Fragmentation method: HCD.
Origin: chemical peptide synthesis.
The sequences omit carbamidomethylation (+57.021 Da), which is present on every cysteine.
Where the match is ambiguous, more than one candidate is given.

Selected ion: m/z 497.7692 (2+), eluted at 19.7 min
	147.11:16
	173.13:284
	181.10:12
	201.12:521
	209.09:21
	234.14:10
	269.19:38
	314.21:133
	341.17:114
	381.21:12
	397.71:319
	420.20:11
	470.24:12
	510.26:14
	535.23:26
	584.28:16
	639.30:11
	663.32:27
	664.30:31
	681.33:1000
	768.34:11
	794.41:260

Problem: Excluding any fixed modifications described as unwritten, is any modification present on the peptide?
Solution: No, nothing to report.

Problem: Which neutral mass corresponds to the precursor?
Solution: 993.524 Da. Working: subtract the proton mass 1.00728 from the m/z, then multiply by 2.

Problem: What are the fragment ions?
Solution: 147.11 = y1 | 173.13 = a2 | 201.12 = b2 | 314.21 = b3 | 341.17 = y6^2 | 397.71 = y7^2 | 420.20 = int. PNHA | 470.24 = y4 | 535.23 = int. PNHAD | 584.28 = y5 | 663.32 = y6-18 | 664.30 = y6-17 | 681.33 = y6 | 794.41 = y7

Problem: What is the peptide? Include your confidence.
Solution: SIIPNHADK
Estimated probability: 0.99
Runners-up: nothing close

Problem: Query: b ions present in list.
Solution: b2 and b3.

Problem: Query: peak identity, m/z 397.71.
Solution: The annotation at m/z 397.71 is y7^2, which stands for the last 7 residues (IPNHADK), charge 2+.

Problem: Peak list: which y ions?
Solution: y1, y4, y5, y6 and y7.

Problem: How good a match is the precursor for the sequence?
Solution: That is an error of -0.5 ppm, since the calculated m/z is 497.7694.